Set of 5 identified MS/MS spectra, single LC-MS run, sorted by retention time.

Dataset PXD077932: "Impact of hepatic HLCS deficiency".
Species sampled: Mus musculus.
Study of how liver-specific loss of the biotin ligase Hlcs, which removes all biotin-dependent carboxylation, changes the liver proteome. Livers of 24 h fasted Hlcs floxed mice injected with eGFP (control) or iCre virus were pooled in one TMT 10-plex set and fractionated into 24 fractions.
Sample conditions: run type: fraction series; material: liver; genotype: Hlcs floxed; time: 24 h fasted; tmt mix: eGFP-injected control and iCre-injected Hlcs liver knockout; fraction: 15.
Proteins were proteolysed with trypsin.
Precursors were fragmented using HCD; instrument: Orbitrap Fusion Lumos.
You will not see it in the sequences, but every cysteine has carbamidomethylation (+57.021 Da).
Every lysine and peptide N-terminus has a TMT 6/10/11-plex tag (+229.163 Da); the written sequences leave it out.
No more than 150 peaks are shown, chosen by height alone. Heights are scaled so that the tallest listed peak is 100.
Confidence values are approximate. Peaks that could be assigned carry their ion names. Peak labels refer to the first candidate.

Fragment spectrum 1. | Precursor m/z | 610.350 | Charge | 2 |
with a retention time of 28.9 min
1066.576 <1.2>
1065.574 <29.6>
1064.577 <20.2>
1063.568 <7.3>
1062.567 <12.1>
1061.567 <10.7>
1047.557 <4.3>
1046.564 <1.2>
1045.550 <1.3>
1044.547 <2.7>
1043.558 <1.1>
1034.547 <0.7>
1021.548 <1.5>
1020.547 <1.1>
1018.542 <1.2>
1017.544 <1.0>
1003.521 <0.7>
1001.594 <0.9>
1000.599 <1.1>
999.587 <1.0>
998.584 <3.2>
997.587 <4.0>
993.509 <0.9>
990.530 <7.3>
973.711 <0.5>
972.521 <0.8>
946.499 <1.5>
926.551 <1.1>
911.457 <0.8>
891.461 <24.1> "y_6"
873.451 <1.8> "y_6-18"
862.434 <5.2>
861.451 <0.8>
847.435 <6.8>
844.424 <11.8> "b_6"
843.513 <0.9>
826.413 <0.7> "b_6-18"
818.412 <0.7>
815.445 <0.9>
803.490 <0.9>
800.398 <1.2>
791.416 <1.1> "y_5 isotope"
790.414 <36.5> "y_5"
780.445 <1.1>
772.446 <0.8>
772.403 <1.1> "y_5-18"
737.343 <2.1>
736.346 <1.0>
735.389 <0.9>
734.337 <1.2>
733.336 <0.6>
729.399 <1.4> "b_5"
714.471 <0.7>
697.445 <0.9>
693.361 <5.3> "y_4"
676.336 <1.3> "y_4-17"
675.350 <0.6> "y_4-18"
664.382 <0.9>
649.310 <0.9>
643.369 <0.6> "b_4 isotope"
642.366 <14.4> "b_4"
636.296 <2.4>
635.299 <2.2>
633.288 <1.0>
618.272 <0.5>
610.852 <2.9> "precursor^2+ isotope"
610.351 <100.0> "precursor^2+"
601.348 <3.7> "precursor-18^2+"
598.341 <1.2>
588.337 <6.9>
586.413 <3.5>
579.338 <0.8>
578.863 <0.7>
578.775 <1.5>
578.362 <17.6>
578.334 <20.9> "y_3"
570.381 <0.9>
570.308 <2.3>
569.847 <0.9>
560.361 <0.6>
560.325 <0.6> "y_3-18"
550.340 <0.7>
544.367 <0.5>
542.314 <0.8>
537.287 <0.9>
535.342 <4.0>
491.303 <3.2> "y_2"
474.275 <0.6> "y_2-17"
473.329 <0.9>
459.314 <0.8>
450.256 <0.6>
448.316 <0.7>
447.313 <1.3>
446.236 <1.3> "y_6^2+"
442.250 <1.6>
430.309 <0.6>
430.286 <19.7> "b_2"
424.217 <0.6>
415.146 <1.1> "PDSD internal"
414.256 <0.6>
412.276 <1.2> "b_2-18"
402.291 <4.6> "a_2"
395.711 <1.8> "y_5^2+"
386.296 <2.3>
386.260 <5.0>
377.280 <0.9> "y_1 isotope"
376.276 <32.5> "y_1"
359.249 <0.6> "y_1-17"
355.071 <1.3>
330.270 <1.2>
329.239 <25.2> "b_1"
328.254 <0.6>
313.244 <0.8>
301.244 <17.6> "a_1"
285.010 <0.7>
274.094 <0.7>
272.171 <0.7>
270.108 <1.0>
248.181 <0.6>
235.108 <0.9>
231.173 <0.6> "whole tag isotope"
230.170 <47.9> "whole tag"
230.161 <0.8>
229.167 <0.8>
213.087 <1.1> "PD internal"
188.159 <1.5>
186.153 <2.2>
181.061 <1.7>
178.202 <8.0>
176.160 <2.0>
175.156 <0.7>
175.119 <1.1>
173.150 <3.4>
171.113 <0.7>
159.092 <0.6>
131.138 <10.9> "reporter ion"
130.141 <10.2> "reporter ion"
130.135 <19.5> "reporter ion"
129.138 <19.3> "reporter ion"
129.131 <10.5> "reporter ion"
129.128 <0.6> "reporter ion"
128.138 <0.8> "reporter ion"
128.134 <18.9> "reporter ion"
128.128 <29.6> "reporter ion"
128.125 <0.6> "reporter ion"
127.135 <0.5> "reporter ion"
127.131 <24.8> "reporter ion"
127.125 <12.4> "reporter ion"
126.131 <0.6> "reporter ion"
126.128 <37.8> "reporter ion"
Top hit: VTPDSDK (99%)
Theoretical neutral mass: 1218.6862 Da; Bonds covered: 6 of 6; Source protein: Filamin-B (Flnb, Q80X90); Species: Mus musculus; Stretches of unproven order: none

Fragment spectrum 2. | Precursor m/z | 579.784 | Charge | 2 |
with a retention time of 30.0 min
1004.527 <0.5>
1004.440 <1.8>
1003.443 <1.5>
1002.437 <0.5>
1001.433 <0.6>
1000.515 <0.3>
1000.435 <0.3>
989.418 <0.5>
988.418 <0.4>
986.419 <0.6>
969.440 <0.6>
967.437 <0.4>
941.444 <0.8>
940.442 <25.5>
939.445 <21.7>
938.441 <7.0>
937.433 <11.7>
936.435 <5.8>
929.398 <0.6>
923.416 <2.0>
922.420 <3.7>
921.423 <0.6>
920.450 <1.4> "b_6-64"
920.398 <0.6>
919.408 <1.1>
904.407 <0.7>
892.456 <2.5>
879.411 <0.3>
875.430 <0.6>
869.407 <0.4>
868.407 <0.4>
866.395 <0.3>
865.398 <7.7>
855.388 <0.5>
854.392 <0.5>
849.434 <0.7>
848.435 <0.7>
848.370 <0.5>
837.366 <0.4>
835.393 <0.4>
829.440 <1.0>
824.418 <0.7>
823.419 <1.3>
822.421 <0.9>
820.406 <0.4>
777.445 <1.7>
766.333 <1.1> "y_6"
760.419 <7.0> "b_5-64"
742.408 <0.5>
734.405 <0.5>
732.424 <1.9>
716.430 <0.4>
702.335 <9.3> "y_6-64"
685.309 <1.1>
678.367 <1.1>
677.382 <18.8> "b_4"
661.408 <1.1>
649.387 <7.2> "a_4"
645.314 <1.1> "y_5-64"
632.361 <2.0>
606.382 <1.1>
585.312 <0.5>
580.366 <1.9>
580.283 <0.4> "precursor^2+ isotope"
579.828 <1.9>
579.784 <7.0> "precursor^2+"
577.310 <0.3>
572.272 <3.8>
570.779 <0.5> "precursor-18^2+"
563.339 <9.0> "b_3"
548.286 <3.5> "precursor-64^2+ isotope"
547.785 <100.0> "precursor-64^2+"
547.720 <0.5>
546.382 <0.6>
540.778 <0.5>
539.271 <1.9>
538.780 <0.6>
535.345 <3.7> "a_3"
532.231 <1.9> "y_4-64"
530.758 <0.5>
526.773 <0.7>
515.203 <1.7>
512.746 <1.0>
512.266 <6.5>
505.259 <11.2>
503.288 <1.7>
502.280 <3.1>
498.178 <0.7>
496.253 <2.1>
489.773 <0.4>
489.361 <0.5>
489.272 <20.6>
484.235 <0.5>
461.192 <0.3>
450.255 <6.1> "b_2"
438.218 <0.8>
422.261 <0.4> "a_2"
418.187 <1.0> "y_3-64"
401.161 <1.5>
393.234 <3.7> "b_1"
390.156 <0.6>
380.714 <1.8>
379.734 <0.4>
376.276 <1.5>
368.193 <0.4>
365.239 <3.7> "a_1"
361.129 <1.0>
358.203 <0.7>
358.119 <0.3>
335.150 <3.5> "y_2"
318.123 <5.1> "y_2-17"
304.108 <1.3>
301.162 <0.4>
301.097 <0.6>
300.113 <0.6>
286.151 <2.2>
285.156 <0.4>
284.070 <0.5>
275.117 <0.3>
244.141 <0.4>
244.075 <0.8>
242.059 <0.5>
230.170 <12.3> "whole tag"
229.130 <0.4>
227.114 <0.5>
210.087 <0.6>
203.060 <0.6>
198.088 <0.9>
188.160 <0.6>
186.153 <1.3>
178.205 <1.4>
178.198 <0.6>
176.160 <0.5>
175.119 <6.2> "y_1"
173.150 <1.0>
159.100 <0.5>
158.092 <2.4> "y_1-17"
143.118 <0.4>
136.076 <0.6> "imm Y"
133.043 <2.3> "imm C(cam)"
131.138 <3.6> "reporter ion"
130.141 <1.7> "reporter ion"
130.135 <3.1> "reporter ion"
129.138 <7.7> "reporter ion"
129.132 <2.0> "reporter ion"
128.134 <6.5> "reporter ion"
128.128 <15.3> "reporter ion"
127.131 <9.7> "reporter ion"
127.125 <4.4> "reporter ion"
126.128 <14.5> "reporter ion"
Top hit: YGLNM[Oxidation]CR (99%)
Theoretical neutral mass: 1157.5524 Da; Bonds covered: 6 of 6; Source protein: Small ribosomal subunit protein uS14 (Rps29, P62274); Species: Mus musculus; Stretches of unproven order: none

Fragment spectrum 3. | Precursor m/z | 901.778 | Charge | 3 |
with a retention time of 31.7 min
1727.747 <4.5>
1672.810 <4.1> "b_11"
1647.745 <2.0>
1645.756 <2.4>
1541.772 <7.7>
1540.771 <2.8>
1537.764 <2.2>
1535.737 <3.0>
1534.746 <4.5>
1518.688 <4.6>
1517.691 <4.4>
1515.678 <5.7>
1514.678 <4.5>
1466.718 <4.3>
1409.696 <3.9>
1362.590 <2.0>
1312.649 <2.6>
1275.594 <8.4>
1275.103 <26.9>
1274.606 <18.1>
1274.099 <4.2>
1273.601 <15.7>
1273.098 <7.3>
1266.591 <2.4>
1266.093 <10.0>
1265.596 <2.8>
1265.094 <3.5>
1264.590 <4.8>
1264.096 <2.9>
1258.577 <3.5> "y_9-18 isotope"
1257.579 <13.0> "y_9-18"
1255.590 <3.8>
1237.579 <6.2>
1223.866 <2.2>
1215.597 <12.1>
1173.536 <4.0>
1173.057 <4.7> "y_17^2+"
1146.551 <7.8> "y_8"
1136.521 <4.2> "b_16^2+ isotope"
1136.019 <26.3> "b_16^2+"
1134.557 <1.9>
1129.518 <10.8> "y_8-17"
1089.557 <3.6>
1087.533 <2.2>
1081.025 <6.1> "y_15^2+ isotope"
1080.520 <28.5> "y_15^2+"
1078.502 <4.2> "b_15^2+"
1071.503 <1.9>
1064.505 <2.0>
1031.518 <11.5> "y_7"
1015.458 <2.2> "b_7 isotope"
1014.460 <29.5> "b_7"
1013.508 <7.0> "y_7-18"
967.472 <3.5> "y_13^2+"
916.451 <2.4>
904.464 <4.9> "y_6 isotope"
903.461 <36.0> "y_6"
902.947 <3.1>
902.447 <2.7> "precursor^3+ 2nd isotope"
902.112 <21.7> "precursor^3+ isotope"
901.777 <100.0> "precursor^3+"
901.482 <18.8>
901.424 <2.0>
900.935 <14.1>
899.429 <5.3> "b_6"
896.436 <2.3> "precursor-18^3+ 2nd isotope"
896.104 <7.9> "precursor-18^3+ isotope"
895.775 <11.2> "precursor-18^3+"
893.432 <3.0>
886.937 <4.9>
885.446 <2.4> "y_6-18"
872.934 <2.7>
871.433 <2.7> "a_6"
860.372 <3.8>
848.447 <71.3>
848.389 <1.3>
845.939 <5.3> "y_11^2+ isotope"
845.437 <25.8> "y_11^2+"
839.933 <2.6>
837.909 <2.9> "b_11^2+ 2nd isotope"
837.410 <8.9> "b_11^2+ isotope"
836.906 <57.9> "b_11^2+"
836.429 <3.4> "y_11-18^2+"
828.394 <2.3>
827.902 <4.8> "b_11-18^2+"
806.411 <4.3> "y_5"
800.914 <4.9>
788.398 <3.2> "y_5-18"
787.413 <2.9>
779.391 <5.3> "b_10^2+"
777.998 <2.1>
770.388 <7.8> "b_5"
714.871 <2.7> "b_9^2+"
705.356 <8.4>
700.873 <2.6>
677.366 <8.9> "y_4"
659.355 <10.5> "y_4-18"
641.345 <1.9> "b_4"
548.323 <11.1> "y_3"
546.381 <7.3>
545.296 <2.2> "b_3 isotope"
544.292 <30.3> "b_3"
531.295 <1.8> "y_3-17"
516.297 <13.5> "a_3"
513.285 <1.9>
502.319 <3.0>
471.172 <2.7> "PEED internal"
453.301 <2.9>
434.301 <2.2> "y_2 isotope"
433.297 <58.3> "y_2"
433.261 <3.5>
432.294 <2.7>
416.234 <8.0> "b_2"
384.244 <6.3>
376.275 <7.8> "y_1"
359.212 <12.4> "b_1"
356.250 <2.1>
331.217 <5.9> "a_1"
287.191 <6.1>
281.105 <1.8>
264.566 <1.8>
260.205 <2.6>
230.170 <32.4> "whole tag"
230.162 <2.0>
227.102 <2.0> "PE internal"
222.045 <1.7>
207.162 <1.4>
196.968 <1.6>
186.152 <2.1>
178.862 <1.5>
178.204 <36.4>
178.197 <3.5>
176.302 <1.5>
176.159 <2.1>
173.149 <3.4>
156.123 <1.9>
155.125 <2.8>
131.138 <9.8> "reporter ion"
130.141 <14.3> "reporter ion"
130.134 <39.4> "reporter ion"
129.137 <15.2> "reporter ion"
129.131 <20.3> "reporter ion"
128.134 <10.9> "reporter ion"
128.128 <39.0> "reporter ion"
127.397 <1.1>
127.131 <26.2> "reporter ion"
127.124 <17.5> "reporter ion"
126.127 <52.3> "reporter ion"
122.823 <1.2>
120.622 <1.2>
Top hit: EGQPEEDGKEDQPEEDGK (99%)
Theoretical neutral mass: 2702.3127 Da; Bonds covered: 16 of 17; Source protein: High mobility group nucleosome-binding domain-containing protein 5 (Hmgn5, Q9JL35); Species: Mus musculus; Stretches of unproven order: G8-K9

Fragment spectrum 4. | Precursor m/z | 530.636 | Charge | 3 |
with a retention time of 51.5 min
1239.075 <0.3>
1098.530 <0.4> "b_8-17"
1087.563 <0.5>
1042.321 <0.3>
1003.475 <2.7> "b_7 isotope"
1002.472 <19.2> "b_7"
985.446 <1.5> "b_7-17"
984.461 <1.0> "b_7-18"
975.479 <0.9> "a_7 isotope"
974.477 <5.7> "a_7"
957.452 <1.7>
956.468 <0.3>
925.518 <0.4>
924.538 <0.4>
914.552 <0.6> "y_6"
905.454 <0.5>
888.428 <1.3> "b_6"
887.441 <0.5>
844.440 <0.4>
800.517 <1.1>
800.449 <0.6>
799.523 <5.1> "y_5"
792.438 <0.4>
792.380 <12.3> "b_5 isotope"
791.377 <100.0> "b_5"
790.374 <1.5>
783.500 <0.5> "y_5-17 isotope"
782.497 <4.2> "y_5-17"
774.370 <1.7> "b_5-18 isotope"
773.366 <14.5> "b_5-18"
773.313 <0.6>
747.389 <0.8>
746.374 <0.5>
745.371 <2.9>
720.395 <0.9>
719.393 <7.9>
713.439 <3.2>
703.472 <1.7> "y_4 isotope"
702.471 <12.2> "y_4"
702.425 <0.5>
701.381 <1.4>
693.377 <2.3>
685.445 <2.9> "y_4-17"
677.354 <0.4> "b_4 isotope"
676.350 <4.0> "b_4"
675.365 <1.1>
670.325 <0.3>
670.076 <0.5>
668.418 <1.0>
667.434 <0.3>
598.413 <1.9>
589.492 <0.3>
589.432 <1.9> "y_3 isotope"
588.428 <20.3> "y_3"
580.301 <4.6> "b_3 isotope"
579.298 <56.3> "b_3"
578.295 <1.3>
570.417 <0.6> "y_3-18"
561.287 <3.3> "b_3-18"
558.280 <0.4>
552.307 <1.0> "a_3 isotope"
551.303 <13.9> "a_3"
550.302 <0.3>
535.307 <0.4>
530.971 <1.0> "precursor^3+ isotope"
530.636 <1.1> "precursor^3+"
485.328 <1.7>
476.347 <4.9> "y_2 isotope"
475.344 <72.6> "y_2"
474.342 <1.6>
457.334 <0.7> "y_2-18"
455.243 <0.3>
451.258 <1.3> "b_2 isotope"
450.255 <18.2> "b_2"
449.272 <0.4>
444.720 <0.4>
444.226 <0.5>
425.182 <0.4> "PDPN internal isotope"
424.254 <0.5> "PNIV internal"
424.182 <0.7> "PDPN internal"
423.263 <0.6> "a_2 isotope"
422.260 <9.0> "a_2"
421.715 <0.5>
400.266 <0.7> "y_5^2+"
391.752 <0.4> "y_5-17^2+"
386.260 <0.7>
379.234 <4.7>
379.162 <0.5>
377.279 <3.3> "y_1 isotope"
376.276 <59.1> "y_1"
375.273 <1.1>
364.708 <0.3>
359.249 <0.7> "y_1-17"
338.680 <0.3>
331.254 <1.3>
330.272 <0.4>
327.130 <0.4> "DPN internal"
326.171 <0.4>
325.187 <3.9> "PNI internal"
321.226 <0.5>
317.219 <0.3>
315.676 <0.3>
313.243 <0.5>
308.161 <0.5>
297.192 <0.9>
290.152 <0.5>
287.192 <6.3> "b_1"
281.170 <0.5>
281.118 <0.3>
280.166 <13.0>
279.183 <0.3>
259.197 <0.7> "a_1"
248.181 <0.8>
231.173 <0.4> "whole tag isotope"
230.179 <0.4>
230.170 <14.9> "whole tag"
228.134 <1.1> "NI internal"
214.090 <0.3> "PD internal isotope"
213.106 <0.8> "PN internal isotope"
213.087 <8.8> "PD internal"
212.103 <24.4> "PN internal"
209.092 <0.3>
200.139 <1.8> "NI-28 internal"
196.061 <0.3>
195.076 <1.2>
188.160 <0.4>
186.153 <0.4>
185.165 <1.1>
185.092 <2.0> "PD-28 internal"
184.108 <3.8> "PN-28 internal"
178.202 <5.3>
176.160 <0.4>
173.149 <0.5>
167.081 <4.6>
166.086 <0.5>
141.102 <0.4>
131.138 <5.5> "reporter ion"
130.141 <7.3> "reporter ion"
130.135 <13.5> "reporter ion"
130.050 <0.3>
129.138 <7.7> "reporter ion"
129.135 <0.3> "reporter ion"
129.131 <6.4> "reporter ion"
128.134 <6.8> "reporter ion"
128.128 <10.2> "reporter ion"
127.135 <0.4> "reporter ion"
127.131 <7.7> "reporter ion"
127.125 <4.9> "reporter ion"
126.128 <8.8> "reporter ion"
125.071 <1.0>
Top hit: GYEPDPNIVK (99%)
Theoretical neutral mass: 1588.8867 Da; Bonds covered: 9 of 9; Source protein: Ornithine transcarbamylase, mitochondrial (Otc, P11725); Species: Mus musculus; Stretches of unproven order: none

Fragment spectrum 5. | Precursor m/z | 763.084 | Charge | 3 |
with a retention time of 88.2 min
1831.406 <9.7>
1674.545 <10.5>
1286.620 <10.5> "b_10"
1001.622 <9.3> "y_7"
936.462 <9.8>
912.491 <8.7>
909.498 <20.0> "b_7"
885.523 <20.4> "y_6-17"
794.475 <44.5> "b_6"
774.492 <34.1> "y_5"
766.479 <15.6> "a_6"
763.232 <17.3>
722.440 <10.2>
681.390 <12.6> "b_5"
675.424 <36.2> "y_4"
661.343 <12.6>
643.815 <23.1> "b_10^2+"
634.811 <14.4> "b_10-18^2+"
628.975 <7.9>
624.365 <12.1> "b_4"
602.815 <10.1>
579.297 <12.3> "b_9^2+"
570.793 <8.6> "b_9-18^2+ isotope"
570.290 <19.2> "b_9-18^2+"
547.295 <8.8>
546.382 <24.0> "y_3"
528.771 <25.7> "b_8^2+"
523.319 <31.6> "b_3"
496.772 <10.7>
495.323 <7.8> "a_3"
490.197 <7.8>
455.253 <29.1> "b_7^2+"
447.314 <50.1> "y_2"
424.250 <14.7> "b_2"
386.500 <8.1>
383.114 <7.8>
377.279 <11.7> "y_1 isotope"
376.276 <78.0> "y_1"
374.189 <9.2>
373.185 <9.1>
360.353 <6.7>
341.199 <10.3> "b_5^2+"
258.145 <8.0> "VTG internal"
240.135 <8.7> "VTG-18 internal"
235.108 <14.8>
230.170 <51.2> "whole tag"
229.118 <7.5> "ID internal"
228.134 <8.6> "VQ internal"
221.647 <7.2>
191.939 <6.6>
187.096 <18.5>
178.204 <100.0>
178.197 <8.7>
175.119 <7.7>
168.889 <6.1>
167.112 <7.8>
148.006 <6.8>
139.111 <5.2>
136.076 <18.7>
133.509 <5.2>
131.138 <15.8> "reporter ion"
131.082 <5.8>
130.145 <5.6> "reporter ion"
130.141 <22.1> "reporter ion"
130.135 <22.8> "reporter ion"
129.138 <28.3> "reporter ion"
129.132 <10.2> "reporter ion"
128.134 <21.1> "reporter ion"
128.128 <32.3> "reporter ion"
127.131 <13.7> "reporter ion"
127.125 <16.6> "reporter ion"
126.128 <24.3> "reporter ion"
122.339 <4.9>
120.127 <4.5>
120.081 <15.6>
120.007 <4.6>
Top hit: GHVTGIDM[Oxidation]TEVQVEVAK (99%)
Theoretical neutral mass: 2286.2295 Da; Bonds covered: 14 of 16; Source protein: Arsenite methyltransferase (As3mt, Q91WU5); Species: Mus musculus; Stretches of unproven order: G1-H2, V11-Q12